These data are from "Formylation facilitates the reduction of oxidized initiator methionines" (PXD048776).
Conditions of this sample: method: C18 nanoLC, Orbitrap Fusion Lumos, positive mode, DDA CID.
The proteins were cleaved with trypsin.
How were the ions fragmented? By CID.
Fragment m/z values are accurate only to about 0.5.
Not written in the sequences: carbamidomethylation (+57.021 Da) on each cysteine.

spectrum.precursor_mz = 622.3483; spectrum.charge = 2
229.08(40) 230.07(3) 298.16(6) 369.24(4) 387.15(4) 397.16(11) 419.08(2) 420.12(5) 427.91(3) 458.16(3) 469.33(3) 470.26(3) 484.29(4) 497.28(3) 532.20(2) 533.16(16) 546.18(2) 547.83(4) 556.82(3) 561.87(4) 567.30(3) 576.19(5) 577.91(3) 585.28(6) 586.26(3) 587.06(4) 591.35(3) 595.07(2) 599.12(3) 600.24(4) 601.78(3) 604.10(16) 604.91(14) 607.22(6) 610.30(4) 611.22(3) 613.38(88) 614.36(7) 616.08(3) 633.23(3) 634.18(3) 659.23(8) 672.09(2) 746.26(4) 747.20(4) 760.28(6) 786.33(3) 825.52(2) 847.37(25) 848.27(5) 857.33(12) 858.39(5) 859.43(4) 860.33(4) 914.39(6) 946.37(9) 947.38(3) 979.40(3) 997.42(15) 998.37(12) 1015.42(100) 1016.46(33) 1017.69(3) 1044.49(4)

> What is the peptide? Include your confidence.
* LAIVSTSNAGTPL [0.99]

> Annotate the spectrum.
229.08 = y2, 298.16 = b3, 369.24 = a4, 387.15 = y4, 397.16 = b4, 458.16 = y5, 484.29 = b5, 567.30 = b6-H2O, 585.28 = b6, 586.26 = b6 iso1, 613.38 = parent-H2O²⁺, 659.23 = y7, 760.28 = y8, 786.33 = b8, 847.37 = y9, 848.27 = y9 iso1, 857.33 = b9, 858.39 = b9 iso1, 914.39 = b10, 946.37 = y10, 947.38 = y10 iso1, 997.42 = b11-H2O, 998.37 = b11-H2O iso1, 1015.42 = b11, 1016.46 = b11 iso1